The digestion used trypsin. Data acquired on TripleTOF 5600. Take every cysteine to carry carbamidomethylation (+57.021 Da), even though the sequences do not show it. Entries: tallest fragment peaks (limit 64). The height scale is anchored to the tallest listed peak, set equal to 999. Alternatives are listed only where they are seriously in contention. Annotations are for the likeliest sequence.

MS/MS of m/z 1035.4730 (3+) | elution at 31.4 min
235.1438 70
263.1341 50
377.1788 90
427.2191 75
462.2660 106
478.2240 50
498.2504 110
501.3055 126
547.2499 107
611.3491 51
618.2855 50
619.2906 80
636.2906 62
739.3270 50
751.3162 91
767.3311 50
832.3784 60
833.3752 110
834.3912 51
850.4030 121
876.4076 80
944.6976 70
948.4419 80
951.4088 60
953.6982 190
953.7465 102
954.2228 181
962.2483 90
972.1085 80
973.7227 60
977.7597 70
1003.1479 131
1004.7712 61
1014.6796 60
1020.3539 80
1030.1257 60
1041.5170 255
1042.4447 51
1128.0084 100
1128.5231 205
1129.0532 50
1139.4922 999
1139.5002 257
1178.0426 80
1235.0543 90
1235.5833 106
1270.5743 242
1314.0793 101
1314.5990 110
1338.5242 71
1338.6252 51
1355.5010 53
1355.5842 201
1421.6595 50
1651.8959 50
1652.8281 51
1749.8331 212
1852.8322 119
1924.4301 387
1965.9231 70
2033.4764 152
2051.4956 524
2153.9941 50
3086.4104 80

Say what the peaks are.
y4 501.3055
y6 739.3270
y9 1042.4447
y10 1139.5002
y16 1749.8331
y20 2153.9941
y21^2 1128.0084
y23^2 1235.0543
y24^2 1270.5743
y25^2 1314.0793
y27^2 1421.6595
b2 263.1341
b3 377.1788
b4 478.2240
b6 636.2906
b7 751.3162
b8 850.4030
b13 1355.5842
b18 1852.8322
b19 1965.9231
y10-98 1041.5170
b5-18 547.2499
b6-18 618.2855
b8-18 832.3784
b8-17 833.3752
a2 235.1438
int(PTVE) 427.2191

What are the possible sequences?
VYNTSADVTM(ox)DAAPTVEAIPSTDAS(ph)PEKK, probable

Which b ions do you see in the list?
b2, b3, b4, b6, b7, b8, b13, b18 and b19.

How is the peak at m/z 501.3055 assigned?
m/z 501.3055 is identified as y4, representing the last 4 residues (PEKK), charge 1+.

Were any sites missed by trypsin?
Cleavage did not occur after K28; the total is 1.

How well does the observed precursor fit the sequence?
m/z calculated: 1035.4721. Resulting error: +0.9 ppm.